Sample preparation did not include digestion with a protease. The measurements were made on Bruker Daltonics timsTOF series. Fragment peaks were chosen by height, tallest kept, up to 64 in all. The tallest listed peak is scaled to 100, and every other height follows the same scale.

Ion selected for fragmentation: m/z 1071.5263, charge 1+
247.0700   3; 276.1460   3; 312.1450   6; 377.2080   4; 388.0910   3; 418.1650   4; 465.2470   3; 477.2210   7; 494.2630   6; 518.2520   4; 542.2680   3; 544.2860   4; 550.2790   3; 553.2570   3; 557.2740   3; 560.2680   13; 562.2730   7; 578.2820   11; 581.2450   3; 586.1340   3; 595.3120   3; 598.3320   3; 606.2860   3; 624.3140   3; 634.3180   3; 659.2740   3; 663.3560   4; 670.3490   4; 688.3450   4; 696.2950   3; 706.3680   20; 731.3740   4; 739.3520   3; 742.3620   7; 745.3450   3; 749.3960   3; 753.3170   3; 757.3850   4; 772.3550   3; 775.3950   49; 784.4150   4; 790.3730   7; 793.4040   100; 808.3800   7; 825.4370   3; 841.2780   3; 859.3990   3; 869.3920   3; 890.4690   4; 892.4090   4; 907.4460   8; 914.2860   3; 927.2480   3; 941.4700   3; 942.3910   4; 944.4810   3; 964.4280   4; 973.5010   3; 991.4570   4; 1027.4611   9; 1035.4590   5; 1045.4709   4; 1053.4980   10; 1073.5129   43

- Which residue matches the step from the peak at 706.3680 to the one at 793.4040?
  The spacing comes out at 87.0360. That corresponds to serine (S), residue mass 87.0320.

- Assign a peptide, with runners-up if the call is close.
  ETVFTKSPY (99%)

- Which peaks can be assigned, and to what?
  b7 793.4040, b7-H2O 775.3950, b6 706.3680, b5-H2O 560.2680, b5 578.2820, p-H2O 1053.4980, b4 477.2210, y6 742.3620, y4 494.2630, b8 890.4690, b6-H2O 688.3450, a5 550.2790, y5 595.3120

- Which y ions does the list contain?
  y4, y5 and y6.

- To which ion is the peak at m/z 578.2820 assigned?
  m/z 578.2820: b5, the first 5 residues (ETVFT), charge 1+.